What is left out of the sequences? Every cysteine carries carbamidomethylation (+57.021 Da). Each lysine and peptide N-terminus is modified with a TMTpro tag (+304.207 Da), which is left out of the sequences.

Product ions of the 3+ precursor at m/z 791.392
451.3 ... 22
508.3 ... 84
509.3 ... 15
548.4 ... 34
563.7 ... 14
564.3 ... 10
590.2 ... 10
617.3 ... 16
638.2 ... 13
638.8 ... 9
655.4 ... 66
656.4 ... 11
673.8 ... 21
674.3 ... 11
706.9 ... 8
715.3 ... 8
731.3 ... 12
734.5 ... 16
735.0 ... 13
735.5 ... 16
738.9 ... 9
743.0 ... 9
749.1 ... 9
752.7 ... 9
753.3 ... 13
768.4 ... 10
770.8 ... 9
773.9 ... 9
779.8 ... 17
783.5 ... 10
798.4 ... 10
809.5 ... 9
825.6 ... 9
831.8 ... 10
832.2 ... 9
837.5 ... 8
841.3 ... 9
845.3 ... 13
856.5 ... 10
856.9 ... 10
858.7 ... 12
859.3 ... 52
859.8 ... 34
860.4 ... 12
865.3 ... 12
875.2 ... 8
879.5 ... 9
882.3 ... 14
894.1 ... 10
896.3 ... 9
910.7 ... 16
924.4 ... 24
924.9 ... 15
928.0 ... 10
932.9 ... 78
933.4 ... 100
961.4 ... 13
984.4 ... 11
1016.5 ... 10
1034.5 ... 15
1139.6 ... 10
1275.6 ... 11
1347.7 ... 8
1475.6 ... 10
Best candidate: ADAGTYTCMAENQFGK
Posterior probability: 0.90
PTMs: only the fixed ones
Elemental formula: C89[13C]14H160N22[15N]4O33S2
Theoretical neutral mass: 2371.1434 Da
Observed mass: 2371.154 Da
Order not shown by the fragments: A1-T7, C8-M9
Ion assignments:
y1	451.3
y2	508.3
y2 iso1	509.3
y3	655.4
y3 iso1	656.4
b10++	673.8
y4	783.5
b13++	859.3
y5-H2O	879.5
b14++	932.9
b15++	961.4
b7	984.4
b9	1275.6
b11	1475.6

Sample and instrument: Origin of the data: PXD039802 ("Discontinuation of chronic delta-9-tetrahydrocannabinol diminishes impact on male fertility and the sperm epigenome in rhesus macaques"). The sample material stems from Macaca mulatta. Seminal fluid proteins digested on S-Trap micro with trypsin, labelled with TMTpro 18-plex in two plexes with pooled references; 2D reversed-phase fractionation (20 fractions), 140-min LC, Orbitrap Fusion SPS-MS3. Recorded for this sample: run type: fraction series; material: seminal fluid; mixed conditions: pre-THC, moderate THC, heavy THC and post-discontinuation samples plus pooled reference. The protease here was trypsin. Instrument: Orbitrap Fusion. The fragment scans are low resolution (about ±0.5 m/z).